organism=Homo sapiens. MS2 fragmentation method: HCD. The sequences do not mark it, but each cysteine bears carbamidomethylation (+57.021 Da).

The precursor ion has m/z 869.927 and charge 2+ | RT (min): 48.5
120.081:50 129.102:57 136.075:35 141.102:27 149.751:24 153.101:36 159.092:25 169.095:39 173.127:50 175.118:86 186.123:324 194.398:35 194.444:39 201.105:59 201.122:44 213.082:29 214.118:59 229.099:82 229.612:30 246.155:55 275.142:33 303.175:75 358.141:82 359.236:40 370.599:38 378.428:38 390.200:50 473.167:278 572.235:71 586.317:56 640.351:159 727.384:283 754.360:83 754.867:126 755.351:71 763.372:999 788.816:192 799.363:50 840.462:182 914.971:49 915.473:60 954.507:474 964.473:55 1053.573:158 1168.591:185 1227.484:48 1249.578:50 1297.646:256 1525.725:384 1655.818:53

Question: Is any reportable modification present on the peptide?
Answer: The answer is no.

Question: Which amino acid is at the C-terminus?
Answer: Arginine, R.

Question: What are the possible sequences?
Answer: NVPMEDVNLSSGHIAR
Probability: 99%

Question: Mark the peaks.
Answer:
173.127 → LS-CO internal
175.118 → y1+
186.123 → a2+
201.105 → PM-CO internal
201.122 → LS internal
214.118 → b2+
229.099 → PM internal
246.155 → y2+
358.141 → PME internal
359.236 → y3+
473.167 → PMED internal
572.235 → PMEDV internal
640.351 → y6+
727.384 → y7+
754.360 → y14-H2O++
754.867 → y14-NH3++
763.372 → y14++
840.462 → y8+
954.507 → y9+
1053.573 → y10+
1168.591 → y11+
1297.646 → y12+
1525.725 → y14+

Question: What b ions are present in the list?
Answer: b2.

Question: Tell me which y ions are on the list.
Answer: y1, y2, y3, y6, y7, y8, y9, y10, y11, y12 and y14.

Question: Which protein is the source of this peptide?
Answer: MORC family CW-type zinc finger protein 1 (MORC1, Q86VD1), residues 778 to 793.

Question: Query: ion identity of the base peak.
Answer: The identity of the m/z 763.372 peak is y14++: the last 14 residues (PMEDVNLSSGHIAR), charge 2+.